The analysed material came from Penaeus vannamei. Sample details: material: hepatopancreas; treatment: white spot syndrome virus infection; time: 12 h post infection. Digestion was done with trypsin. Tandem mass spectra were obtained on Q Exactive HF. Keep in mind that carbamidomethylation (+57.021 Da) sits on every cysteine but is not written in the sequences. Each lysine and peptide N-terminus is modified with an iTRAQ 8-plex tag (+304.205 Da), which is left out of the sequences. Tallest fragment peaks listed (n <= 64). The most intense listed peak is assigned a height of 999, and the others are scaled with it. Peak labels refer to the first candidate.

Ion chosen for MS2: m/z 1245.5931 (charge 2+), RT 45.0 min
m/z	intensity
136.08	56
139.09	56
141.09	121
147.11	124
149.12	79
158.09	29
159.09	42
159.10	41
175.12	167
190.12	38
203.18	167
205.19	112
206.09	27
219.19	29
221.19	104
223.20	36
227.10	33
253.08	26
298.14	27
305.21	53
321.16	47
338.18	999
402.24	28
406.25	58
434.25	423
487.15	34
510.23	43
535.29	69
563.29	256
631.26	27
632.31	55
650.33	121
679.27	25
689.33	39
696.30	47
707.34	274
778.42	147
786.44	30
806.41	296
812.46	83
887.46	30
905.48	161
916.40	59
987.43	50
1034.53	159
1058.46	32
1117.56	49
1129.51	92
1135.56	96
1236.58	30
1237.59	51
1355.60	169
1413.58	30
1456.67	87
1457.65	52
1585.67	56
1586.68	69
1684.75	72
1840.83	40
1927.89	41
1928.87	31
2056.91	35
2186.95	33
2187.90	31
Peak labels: y1 at 175.12, y2 at 338.18, y4 at 510.23, y5 at 696.30, y7 at 916.40, y8 at 987.43, y9 at 1058.46, y10 at 1129.51, y12 at 1355.60, y14 at 1585.67, y15 at 1684.75, y17 at 1840.83, y18 at 1927.89, y19 at 2056.91, b1 at 434.25, b2 at 563.29, b3 at 650.33, b4 at 707.34, b5 at 806.41, b6 at 905.48, b7 at 1034.53, b8 at 1135.56, y1-NH3 at 158.09, y2-NH3 at 321.16, y5-NH3 at 679.27, b3-H2O at 632.31, b4-H2O at 689.33, b6-H2O at 887.46, b8-H2O at 1117.56, a1 at 406.25, a2 at 535.29, a5 at 778.42, precursor-H2O 2+ at 1236.58, internal PE at 227.10, internal PEA at 298.14, Y immonium at 136.08, W immonium at 159.09, y14 iso1 at 1586.68
Ranking:
1) EESGVVETPEAAAGYWGDYR | 99%
Mods: only the fixed ones; Molecular formula: C103[13C]7H160N27[15N]O38; Theoretical neutral mass: 2489.1654 Da; Error: +2.5 ppm; Share of listed intensity explained: 75%; Bond coverage: 16 of 19; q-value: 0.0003; Source protein: Sphingomyelin phosphodiesterase B (C7M84_008974, A0A3R7QMX9); Residues: 32-51; Organism: Penaeus vannamei; Measured neutral mass: 2489.172 Da; Order taken from the database: P9-E10, G14-Y15, G17-D18